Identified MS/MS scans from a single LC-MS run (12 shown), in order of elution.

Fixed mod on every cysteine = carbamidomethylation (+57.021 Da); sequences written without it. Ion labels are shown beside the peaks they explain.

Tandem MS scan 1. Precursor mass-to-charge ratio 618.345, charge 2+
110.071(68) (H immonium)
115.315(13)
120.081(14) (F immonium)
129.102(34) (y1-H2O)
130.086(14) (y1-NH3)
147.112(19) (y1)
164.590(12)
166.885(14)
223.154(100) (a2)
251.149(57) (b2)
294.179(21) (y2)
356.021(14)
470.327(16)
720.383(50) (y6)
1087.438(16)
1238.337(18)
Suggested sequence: HIKHPSELFK [fairly high]
Molecular formula: C58H90N16O14; Cleavages seen: 4 of 9

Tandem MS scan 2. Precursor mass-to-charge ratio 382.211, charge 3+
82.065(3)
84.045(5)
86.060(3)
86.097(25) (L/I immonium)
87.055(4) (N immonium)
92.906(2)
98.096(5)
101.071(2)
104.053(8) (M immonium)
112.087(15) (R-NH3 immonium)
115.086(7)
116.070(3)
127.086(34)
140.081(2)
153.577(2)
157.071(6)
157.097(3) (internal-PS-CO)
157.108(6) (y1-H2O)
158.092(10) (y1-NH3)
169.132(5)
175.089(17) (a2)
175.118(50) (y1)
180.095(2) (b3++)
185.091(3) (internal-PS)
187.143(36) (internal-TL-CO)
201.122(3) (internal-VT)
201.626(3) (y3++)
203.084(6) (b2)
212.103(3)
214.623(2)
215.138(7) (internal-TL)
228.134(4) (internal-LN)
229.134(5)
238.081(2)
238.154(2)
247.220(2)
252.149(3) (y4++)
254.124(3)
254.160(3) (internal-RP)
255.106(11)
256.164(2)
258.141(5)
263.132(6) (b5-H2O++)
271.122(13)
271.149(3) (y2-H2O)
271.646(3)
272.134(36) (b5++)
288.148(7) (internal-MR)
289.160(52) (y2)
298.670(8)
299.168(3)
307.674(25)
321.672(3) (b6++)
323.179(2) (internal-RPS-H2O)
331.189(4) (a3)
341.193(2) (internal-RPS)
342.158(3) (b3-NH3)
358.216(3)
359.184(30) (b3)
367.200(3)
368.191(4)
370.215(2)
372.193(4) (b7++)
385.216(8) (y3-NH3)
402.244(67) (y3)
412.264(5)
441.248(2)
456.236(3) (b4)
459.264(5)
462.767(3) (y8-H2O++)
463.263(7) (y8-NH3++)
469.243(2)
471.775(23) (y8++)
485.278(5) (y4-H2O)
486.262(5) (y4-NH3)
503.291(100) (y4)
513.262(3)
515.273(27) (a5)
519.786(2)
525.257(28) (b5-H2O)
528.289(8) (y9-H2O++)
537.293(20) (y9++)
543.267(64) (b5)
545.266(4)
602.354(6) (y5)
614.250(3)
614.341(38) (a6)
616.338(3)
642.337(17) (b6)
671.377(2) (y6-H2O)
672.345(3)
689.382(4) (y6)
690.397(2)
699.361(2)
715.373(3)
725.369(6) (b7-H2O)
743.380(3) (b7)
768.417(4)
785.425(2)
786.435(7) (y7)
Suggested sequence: AMRPSVTLNR [high]
Molecular formula: C47H85N17O14S; Cleavages seen: 9 of 9

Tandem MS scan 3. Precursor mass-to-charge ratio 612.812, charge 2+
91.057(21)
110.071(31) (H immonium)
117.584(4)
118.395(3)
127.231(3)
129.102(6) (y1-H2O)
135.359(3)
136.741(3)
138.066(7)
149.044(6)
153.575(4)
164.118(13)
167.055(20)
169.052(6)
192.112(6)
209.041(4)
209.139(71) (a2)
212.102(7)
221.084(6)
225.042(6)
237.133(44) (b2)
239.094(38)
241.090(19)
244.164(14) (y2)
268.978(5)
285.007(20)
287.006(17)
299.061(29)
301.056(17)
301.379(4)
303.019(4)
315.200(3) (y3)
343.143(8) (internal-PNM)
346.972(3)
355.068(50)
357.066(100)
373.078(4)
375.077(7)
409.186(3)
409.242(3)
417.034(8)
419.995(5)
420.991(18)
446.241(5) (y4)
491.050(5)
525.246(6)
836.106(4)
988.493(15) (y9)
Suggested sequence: HVPNMTVMAPK [fairly high]
Molecular formula: C53H89N15O14S2; Cleavages seen: 4 of 10

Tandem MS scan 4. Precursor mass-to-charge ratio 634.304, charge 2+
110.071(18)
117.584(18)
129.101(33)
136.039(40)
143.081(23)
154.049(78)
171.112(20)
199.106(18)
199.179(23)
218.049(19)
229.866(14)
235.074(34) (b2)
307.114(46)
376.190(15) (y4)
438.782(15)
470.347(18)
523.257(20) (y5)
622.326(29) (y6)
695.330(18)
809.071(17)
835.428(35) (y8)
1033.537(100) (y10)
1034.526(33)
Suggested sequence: SM[Oxidation]PTNVVFGGSR [fairly high]
Molecular formula: C53H86N16O18S; Cleavages seen: 5 of 11

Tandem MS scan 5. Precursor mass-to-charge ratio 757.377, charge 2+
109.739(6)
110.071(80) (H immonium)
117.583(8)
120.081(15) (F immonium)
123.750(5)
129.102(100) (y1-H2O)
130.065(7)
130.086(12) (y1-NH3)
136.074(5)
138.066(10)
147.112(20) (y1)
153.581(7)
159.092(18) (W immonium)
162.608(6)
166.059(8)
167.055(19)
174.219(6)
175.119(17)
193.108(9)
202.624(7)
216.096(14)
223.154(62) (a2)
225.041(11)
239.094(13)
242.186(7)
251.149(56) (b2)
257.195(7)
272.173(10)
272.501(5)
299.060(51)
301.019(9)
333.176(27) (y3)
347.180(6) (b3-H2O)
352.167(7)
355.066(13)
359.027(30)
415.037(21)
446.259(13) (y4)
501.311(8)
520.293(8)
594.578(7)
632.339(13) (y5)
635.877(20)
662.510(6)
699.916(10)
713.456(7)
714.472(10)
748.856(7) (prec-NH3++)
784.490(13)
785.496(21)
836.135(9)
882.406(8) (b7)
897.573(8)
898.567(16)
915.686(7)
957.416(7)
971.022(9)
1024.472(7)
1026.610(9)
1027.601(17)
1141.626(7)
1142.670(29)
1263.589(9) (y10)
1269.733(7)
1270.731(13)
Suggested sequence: HLNFNQQWIGEK [fairly high]
Molecular formula: C69H100N20O19; Cleavages seen: 5 of 11

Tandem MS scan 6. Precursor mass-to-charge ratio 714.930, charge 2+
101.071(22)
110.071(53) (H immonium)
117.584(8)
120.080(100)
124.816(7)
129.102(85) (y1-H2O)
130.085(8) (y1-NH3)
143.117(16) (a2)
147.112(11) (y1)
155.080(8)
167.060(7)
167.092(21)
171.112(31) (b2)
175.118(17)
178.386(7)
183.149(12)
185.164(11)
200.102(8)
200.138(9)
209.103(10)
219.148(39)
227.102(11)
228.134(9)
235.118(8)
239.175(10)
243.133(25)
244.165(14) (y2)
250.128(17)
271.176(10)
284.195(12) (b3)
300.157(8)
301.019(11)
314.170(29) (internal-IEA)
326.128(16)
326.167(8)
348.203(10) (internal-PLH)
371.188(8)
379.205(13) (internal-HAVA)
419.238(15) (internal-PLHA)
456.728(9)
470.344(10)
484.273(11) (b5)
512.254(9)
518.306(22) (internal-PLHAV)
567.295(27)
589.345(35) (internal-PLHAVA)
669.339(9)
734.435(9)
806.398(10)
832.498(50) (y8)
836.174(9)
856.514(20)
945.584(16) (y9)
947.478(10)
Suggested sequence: AVIEAIPLHAVAPK [fairly high]
Molecular formula: C67H113N17O17; Cleavages seen: 6 of 13

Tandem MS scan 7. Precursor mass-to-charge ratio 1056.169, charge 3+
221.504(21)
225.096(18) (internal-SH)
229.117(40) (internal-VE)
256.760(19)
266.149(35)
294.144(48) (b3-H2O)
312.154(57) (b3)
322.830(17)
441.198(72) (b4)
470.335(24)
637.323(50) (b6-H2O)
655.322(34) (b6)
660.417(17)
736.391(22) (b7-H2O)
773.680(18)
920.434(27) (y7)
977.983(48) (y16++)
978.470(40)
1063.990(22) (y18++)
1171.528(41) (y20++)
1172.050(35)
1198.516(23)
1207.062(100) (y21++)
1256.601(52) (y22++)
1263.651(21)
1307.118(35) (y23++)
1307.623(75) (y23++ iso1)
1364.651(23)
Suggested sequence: [Gln->pyro-Glu]-QTVELTVANTGDRPIQVGSHCHFFEANR [fairly high]
Molecular formula: C136H208N42O44S; Cleavages seen: 9 of 27

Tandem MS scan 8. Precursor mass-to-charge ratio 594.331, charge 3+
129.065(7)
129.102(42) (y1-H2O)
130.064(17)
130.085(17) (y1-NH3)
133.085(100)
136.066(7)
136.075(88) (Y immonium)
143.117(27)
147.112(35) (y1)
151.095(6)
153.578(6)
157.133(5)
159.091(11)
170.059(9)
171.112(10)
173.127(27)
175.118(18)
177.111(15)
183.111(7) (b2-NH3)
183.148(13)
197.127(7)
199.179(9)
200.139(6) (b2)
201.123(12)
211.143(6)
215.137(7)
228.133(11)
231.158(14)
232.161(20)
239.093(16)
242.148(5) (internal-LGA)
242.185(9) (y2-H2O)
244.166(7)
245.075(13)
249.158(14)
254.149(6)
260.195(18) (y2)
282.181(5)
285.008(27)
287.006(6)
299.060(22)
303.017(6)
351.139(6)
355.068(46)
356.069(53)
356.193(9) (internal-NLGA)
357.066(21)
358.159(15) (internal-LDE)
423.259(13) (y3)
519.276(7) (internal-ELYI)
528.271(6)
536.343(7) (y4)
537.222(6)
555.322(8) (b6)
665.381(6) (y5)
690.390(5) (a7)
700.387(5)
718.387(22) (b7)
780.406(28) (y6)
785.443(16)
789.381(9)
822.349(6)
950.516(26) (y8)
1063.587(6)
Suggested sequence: AKNLGAYLGLDELYIK [high]
Molecular formula: C83H133N19O24; Cleavages seen: 10 of 15

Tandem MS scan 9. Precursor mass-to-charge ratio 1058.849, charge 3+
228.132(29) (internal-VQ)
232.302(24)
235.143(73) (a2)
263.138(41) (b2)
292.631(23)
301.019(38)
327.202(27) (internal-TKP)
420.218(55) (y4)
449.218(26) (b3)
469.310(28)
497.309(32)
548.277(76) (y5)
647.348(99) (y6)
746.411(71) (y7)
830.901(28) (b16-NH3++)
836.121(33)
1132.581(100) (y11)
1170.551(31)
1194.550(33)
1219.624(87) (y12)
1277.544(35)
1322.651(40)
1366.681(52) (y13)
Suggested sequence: YVWSATKPEGTLTEGGMFSGSEIVVQSGTR [fairly high]
Molecular formula: C139H216N36O47S; Cleavages seen: 9 of 29

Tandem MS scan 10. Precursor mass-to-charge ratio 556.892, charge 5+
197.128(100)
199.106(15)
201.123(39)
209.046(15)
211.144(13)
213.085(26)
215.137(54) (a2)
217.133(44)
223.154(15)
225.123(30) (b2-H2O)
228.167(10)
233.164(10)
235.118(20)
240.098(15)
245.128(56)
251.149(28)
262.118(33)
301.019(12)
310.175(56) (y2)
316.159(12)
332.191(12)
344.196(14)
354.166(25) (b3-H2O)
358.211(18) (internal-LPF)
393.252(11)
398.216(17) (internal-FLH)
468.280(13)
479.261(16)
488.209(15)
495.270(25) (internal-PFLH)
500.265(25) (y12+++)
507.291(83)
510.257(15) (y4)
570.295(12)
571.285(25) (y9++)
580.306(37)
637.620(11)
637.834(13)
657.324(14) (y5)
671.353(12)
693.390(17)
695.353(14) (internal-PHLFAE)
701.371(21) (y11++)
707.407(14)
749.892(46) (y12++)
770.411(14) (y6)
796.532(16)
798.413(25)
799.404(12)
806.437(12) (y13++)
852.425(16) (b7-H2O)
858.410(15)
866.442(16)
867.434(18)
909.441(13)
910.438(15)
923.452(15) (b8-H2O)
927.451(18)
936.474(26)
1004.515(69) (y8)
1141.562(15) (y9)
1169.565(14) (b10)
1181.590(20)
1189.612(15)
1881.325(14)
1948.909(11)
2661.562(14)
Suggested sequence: ELEQVRDAVELPFLHPHLFAEYK [fairly high]
Molecular formula: C130H194N32O36; Cleavages seen: 9 of 22

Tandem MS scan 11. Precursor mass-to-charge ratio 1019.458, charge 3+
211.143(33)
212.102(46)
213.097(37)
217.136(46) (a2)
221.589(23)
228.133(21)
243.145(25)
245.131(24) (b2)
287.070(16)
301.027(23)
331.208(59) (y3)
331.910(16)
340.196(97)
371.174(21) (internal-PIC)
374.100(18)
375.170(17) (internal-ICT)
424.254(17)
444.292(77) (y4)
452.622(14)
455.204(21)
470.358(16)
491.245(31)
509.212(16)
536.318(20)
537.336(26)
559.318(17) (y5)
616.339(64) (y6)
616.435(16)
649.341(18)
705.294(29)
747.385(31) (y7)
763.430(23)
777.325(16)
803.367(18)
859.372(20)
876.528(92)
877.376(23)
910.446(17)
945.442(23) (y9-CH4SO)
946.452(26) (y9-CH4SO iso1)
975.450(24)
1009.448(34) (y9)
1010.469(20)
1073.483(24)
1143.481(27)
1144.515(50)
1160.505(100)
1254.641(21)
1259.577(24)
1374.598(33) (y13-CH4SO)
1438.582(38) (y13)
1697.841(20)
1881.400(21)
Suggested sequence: IMTSPICTIEGSQTVDDAQDM[Oxidation]MGDLGVR [fairly high]
Molecular formula: C123H206N34O48S4; Cleavages seen: 8 of 27

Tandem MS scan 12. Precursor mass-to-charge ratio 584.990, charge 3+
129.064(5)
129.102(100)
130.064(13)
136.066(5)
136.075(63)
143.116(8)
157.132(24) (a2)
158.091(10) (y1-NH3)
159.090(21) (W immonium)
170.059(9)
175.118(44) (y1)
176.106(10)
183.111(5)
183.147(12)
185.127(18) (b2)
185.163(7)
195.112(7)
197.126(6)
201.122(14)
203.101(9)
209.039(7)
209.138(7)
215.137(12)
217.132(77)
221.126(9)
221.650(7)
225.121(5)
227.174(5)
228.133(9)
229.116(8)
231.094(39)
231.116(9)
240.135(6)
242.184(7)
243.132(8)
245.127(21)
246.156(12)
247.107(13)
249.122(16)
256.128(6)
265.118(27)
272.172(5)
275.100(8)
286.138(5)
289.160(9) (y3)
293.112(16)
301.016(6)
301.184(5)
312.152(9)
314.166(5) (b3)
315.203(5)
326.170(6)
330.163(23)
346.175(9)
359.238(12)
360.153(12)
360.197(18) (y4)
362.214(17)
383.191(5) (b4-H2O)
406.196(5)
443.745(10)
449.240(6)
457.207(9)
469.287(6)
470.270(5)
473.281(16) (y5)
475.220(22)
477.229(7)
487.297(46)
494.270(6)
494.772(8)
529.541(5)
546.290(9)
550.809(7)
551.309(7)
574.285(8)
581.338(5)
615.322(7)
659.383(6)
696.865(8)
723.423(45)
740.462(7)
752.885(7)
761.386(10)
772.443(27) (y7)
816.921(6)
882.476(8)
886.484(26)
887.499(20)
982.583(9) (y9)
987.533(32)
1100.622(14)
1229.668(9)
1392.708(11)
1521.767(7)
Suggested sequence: ALESIEQPIWLIAGGR [high]
Molecular formula: C80H129N21O23; Cleavages seen: 8 of 15

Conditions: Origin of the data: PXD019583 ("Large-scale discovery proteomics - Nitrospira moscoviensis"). Species sampled: Nitrospira moscoviensis. The sample: run type: fraction series; strain: M-1; genome: NZ_CP011801.1; material: cells; medium: NOB mineral salts medium with nitrite; setting: membrane bioreactor, steady state; extract: soluble protein fraction, high pH reversed-phase fractionated; fraction: high pH fraction 6. The sample was digested using trypsin. Mass spectrometer: Q Exactive.